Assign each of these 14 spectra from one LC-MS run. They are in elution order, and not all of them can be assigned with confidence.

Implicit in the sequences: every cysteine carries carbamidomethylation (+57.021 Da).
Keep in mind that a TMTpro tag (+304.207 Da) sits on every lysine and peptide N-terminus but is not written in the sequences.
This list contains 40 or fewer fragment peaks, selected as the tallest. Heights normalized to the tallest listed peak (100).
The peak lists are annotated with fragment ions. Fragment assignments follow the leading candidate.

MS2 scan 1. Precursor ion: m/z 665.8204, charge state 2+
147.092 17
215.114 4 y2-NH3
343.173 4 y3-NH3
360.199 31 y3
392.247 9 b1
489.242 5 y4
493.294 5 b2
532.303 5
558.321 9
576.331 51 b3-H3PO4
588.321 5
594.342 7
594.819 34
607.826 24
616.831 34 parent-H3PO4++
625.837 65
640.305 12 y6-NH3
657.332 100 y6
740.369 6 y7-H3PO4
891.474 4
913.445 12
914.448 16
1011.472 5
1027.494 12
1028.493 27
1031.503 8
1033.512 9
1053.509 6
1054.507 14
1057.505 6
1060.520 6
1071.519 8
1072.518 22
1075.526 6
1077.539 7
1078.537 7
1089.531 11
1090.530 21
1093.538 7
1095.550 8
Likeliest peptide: STT(+79.97)PAEQRG
Confidence: 99%

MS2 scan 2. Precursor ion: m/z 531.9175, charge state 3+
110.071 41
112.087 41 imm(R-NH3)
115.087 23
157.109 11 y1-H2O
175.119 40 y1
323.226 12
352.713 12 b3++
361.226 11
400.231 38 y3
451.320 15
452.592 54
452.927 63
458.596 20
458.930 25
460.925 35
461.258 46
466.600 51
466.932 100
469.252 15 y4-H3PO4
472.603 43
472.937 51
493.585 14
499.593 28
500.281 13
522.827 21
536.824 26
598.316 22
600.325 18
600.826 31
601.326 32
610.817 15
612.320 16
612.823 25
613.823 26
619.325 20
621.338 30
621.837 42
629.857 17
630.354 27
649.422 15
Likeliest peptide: WGRS(+79.97)RS(+79.97)PQR
Confidence: 90%

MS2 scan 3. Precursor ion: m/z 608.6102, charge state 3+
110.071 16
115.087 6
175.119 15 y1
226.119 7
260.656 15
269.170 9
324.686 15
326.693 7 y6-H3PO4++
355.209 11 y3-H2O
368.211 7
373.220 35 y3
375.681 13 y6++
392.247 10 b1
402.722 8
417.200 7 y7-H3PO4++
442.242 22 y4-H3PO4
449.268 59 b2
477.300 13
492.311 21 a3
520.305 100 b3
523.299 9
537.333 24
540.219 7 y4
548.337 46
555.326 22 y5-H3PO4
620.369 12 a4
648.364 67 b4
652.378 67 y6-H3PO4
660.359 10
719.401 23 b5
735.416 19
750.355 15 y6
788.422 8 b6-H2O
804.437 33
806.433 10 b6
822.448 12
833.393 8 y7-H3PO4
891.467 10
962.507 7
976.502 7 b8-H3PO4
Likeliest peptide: SGAQASST(+79.97)PLS(+79.97)PTR
Confidence: 85%

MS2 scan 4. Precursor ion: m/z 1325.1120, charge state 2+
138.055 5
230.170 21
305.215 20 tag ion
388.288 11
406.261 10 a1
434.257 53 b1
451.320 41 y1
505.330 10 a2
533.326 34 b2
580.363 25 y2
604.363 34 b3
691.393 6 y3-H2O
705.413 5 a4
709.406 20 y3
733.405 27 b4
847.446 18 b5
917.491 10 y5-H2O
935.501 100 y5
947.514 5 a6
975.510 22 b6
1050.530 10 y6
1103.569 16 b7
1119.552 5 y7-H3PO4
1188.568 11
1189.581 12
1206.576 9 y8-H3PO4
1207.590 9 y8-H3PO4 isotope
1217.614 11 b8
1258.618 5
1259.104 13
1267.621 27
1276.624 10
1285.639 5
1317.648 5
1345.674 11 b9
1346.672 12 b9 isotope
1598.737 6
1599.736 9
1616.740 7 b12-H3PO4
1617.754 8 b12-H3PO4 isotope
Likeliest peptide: EVAENQQNQSS(+79.97)DPEEEK
Confidence: 90%
Runners-up: EVAENQQNQS(+79.97)SDPEEEK (10%)

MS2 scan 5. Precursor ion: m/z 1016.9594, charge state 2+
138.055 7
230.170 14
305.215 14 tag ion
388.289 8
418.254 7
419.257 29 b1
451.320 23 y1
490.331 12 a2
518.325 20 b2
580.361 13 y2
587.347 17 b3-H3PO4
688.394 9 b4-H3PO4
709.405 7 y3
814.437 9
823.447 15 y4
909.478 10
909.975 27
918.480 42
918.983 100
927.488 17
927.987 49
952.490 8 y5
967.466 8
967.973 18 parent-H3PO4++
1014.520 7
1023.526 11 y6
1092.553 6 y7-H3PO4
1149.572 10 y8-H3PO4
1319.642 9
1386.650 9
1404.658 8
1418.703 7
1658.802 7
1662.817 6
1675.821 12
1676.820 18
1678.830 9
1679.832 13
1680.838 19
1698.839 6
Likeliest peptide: NVS(+79.97)TGS(+79.97)AENEEK
Confidence: 90%
Runners-up: NVST(+79.97)GS(+79.97)AENEEK (10%)

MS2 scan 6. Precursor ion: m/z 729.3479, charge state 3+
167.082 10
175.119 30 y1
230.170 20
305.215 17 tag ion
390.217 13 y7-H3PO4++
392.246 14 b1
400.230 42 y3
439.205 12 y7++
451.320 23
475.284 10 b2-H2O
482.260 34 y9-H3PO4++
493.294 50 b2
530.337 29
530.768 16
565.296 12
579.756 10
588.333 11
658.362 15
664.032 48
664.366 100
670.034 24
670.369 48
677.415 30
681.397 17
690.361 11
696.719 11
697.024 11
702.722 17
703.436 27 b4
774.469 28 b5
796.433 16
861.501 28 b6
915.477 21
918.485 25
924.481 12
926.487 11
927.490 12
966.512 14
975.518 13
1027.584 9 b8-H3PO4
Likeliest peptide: STPLASPS(+79.97)PSPGRS(+79.97)PQR
Confidence: 85%
Runners-up: STPLASPSPS(+79.97)PGRS(+79.97)PQR (15%)

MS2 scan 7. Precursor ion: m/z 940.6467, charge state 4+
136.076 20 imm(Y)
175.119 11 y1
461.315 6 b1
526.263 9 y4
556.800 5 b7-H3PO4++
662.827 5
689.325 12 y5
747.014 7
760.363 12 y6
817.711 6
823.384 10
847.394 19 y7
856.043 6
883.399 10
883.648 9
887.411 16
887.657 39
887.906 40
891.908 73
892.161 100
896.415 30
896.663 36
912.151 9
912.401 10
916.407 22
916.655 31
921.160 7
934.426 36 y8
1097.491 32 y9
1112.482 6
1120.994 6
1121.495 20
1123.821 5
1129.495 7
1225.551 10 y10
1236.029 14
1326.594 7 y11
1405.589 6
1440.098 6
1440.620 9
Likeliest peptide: RS(+79.97)RSHSDNDRPNCS(+79.97)WNTQYSSAYYTSR
Confidence: 20%
Runners-up: RSRS(+79.97)HSDNDRPNCS(+79.97)WNTQYSSAYYTSR (15%); RS(+79.97)RSHS(+79.97)DNDRPNCSWNTQYSSAYYTSR (15%); RSRSHS(+79.97)DNDRPNCS(+79.97)WNTQYSSAYYTSR (15%)

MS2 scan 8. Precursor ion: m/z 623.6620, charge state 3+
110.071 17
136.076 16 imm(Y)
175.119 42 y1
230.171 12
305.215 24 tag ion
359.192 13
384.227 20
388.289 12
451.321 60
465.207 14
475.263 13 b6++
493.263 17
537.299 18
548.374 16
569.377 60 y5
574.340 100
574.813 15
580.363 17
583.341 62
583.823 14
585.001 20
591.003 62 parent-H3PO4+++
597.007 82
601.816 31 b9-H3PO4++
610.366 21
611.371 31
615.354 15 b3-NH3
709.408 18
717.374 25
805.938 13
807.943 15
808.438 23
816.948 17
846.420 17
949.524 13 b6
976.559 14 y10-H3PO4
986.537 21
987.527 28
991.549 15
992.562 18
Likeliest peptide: RGNYPGPSS(+79.97)PVVVR
Confidence: 80%
Runners-up: RGNYPGPS(+79.97)SPVVVR (10%)

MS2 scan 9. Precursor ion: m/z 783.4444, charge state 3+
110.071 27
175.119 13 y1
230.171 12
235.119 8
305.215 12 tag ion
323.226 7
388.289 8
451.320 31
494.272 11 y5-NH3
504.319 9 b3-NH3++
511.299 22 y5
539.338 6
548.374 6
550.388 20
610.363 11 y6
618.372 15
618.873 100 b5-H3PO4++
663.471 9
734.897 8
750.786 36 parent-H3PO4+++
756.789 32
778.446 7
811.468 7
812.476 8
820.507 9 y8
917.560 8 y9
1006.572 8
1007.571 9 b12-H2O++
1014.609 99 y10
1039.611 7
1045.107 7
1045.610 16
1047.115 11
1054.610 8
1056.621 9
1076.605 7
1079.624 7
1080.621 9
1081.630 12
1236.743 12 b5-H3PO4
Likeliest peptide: MRKET(+79.97)PPPLVPPAAR
Confidence: 90%

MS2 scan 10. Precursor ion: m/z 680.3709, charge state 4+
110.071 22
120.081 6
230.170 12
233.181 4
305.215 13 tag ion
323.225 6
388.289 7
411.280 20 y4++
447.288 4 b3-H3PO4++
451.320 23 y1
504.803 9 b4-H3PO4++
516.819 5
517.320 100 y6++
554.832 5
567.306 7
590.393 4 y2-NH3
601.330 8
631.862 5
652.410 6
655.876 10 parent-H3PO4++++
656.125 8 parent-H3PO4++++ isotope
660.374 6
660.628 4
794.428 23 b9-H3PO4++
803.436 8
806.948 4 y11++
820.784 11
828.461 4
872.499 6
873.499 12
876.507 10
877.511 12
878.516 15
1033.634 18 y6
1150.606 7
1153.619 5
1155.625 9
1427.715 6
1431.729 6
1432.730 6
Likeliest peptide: S(+79.97)KSDSYTLDPDTLRK
Confidence: 50%
Runners-up: SKS(+79.97)DSYTLDPDTLRK (40%)

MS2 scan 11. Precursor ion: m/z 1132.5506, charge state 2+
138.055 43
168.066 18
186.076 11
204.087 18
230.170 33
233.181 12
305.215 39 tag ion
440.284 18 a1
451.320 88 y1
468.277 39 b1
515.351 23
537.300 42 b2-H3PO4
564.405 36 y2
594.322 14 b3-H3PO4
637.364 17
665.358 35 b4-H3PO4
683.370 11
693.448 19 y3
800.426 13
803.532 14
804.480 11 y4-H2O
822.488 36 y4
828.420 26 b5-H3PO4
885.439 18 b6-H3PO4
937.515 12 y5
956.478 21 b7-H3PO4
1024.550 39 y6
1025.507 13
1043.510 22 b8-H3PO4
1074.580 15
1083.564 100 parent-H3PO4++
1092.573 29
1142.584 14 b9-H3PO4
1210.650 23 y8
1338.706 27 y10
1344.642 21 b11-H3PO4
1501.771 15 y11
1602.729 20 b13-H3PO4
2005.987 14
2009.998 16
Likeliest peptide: YS(+79.97)GAYGASVSDEELK
Confidence: 99%

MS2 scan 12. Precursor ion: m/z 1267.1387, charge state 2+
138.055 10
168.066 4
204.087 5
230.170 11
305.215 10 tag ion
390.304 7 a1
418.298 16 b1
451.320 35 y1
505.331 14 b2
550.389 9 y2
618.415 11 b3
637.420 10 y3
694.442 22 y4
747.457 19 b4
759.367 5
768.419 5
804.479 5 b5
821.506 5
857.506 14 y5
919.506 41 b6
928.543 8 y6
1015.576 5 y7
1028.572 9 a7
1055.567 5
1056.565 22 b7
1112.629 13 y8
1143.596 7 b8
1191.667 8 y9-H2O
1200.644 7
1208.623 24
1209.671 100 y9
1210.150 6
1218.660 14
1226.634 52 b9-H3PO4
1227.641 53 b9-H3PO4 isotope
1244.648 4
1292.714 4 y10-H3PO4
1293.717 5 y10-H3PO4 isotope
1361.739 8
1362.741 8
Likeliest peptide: LSLEGDHST(+79.97)PPSAYGSVK
Confidence: 90%

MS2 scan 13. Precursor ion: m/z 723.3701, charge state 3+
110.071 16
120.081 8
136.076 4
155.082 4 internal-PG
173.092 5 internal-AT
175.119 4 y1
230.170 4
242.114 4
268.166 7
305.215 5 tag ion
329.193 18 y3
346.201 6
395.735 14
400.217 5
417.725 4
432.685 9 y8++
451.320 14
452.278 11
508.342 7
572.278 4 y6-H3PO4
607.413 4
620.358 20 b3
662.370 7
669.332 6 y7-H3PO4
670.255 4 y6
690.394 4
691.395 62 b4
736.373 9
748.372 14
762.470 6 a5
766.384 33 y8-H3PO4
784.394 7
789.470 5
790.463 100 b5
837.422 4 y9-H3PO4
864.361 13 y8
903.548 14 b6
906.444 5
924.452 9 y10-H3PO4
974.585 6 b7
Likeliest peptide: SIDAVIATASAPPSSS(+79.97)PGR
Confidence: 75%
Runners-up: SIDAVIATASAPPS(+79.97)SSPGR (15%); SIDAVIATASAPPSS(+79.97)SPGR (10%)

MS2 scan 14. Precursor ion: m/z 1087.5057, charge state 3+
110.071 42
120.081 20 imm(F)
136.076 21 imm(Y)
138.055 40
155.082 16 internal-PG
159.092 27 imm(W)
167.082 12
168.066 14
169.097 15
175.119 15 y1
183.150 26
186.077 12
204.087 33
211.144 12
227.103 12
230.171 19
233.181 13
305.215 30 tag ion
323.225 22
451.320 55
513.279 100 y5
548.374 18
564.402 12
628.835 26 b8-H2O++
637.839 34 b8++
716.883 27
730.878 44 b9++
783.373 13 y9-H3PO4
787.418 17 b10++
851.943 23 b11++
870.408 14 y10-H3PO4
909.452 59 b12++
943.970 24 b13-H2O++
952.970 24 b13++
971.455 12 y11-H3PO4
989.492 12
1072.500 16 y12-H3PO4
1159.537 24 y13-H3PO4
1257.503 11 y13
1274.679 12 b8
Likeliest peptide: RDSFIYSTWLEDSVSTTSGGSS(+79.97)PGPSR
Confidence: 85%
Runners-up: RDSFIYSTWLEDSVSTTSGGS(+79.97)SPGPSR (10%)

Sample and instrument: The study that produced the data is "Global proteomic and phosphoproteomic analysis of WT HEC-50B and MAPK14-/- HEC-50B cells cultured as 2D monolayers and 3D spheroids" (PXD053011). Organism of origin: Homo sapiens. Experimental condition: strain: HEC-50B; material: cells; time: 12 days culture; extract: phosphopeptides (Fe-NTA enrichment); mixed conditions: wild type and MAPK14 knockout, 2D monolayer and 3D spheroid; fraction: 3. enzyme=trypsin. Instrument: Orbitrap Exploris 480 (fragmentation by HCD).